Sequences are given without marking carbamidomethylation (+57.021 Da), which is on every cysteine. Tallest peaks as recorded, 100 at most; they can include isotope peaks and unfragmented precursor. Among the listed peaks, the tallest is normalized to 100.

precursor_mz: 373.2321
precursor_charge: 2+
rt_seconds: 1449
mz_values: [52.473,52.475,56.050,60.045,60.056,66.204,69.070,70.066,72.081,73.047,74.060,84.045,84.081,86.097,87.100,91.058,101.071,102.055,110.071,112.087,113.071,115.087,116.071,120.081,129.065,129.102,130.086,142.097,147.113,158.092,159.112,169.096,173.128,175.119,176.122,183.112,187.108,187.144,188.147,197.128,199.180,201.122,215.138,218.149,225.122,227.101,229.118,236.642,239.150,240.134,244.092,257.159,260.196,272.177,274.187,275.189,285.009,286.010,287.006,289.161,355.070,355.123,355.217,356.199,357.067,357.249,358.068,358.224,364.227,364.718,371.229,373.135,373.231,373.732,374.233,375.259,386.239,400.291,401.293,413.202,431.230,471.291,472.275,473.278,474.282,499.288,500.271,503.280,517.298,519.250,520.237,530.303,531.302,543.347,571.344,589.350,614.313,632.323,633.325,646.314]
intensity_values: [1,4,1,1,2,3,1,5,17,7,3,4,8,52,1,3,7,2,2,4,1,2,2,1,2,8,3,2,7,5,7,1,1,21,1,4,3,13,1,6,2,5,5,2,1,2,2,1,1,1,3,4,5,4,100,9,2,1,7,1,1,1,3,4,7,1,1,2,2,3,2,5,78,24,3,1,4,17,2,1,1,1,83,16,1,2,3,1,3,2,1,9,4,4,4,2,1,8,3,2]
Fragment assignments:
175.119,y1 +R
274.187,y2 +V
201.122,b2 +TV
371.229,b4 +GL
472.275,b5 +T
571.344,b6 +V
158.092,y1-NH3
257.159,y2-NH3
471.291,y4-NH3
183.112,b2-H2O
240.134,b3-H2O
74.060,a1
173.128,a2
543.347,a6
364.227,p-H2O++
364.718,p-NH3++
373.231,p++
187.144,int(LT-CO)
197.128,int(LT-H2O)
215.138,int(LT)
72.081,immonium V
86.097,immonium L/I
112.087,immonium R-NH3
87.100,immonium L/I 13C
176.122,y1 13C
188.147,int(LT-CO) 13C
275.189,y2 13C
373.732,p++ 13C
374.233,p++ 13C2
473.278,b5 13C
474.282,b5 13C2
Suggested sequence: TVGLTVR (0.35); SLGLTVR (0.15); other (0.50)
More than one sequence is compatible with the scan.

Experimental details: Species sampled: Mus musculus. Sample details: material: whole brain; genotype: microglia-specific Grb2 knockout (Cx3cr1-Cre Grb2 fl/fl); health: hydrocephalus. Protease: trypsin. Setup: Q Exactive Plus, HCD.